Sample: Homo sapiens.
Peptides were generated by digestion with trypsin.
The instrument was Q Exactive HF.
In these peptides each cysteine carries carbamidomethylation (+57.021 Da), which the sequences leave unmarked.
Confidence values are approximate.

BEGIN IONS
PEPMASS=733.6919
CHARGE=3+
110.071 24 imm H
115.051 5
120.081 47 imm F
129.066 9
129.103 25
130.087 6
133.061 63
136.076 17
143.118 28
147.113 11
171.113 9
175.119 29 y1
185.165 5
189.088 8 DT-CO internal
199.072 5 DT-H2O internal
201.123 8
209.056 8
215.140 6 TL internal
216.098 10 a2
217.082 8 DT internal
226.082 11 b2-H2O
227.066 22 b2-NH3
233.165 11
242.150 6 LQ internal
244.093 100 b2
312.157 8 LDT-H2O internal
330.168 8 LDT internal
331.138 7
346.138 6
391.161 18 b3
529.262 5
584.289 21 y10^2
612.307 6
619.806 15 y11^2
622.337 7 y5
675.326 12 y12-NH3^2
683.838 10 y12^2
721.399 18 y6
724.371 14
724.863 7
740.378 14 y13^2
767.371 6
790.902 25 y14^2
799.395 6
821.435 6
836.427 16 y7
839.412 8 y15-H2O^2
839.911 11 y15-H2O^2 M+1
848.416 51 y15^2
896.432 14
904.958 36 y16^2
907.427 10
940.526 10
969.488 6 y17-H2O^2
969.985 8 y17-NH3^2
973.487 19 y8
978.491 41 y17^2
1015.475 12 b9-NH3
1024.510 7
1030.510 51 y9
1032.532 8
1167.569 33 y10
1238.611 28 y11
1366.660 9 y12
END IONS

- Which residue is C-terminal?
  Residue: arginine (R).

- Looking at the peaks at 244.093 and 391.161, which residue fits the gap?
  They sit 147.068 apart, and that matches phenylalanine (F) (residue mass 147.068).

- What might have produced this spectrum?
  DQFLDTLQAHGHDVNSFVR (confidence 99%)